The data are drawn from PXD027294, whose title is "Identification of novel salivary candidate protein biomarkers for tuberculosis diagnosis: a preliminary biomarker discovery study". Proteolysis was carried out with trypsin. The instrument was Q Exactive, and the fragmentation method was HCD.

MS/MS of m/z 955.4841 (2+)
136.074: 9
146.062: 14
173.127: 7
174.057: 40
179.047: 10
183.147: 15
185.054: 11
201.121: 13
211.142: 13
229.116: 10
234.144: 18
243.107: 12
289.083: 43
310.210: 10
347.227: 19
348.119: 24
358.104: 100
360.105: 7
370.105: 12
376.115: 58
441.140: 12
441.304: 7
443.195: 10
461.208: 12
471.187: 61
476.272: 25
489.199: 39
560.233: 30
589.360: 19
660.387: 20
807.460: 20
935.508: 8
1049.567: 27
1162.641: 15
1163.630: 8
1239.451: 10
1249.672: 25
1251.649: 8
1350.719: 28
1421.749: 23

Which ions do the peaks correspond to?
y2 +SK (234.144); y3 +L (347.227); y4 +E (476.272); y5 +L (589.360); y6 +A (660.387); y7 +F (807.460); y8 +Q (935.508); y9 +N (1049.567); y10 +I (1162.641); y11 +S (1249.672); y12 +T (1350.719); y13 +A (1421.749); b1 +(ac)-M (174.057); b2 +D (289.083); b3 +S (376.115); b4 +L (489.199); b5 +A (560.233); b3-18 (358.104); b4-18 (471.187); a1 (146.062); a3 (348.119); internal-SL-28 (173.127); internal-SL (201.121); internal-NQ (243.107); internal-NQFA (461.208)

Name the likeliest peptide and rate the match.
(ac)-MDSLATSINQFALELSK [near certain, 99%]

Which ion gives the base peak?
For m/z 358.104, the assignment is b3-18: the first 3 residues (MDS), charge 1+ after loss of water.

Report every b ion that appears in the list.
b1, b2, b3, b4 and b5.